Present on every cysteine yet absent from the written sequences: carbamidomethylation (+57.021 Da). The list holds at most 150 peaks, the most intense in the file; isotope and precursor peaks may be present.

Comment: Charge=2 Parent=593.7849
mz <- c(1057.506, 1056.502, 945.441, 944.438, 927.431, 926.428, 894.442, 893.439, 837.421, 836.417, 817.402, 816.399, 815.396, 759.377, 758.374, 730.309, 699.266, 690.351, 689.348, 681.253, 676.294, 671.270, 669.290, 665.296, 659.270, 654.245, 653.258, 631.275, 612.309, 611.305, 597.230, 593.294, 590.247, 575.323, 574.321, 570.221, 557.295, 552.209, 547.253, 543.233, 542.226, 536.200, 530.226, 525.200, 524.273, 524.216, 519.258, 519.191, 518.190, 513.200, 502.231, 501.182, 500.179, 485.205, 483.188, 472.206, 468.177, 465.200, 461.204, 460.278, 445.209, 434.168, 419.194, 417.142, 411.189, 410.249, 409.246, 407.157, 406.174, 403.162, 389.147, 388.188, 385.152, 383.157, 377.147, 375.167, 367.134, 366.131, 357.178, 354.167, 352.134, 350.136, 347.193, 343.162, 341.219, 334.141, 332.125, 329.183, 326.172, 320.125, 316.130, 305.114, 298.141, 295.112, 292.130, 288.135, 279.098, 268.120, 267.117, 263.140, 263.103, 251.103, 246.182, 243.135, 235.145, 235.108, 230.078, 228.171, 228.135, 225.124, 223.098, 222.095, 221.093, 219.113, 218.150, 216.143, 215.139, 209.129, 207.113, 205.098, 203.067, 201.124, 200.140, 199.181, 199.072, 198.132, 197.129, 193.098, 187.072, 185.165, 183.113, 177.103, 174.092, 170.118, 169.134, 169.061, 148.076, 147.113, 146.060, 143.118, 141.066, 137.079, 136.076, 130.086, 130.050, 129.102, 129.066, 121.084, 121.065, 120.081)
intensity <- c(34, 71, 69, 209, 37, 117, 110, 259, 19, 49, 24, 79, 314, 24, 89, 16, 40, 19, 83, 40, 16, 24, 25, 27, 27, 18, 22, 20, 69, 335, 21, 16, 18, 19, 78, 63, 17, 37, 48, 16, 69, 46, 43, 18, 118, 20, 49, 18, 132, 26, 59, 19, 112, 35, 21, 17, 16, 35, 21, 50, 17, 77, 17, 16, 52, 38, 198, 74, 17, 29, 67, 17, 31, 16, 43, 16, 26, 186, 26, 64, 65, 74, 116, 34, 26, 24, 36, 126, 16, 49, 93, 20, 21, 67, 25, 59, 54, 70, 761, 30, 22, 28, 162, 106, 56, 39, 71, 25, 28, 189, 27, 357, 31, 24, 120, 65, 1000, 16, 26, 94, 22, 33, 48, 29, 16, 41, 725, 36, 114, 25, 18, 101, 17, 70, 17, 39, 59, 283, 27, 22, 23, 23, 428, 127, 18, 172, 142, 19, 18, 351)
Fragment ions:
120.081 F immonium
121.084 F immonium 13C
129.102 y1-H2O
130.086 y1-NH3
136.076 Y immonium
137.079 Y immonium 13C
147.113 y1
215.139 a2
216.143 a2 13C
225.124 b2-H2O
228.171 y2-H2O
243.135 b2
246.182 y2
292.130 internal GFS
316.130 internal EGF-H2O
332.125 internal FSD-H2O
334.141 internal EGF
350.136 internal FSD
354.167 b3-H2O
366.131 internal SDY
367.134 internal SDY 13C
407.157 internal GFSD
409.246 y3
410.249 y3 13C
411.189 b4-H2O
465.200 internal SDYV
513.200 internal FSDY
524.273 y4
611.305 y5
612.309 y5 13C
758.374 y6
759.377 y6 13C
815.396 y7
816.399 y7 13C
817.402 y7 13C2
926.428 y8-H2O
927.431 y8-H2O 13C
944.438 y8
945.441 y8 13C
Possible sequences: {"EIEGFSDYVK": 0.99}
Mods: none
Cleavages seen: 8 of 9
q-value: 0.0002
Source protein: Glycerol kinase (glpK, Q8RHZ9)
Location: 115-124
Species: Fusobacterium nucleatum
Observed mass: 1185.555 Da
Likely also present: MYGFDNIEAK (2+), giving y2 218.150, b2 295.112, y3 347.193, b3 352.134, y4 460.278, y5 574.321, y6 689.348, y7 836.417, y8 893.439, y9 1056.502

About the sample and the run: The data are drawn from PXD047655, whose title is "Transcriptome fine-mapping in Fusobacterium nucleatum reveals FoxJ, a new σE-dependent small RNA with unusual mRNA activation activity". Species sampled: Fusobacterium nucleatum subsp. nucleatum ATCC 23726. Enzyme: trypsin. The mass spectrometer used was Orbitrap Fusion, with HCD as the fragmentation method.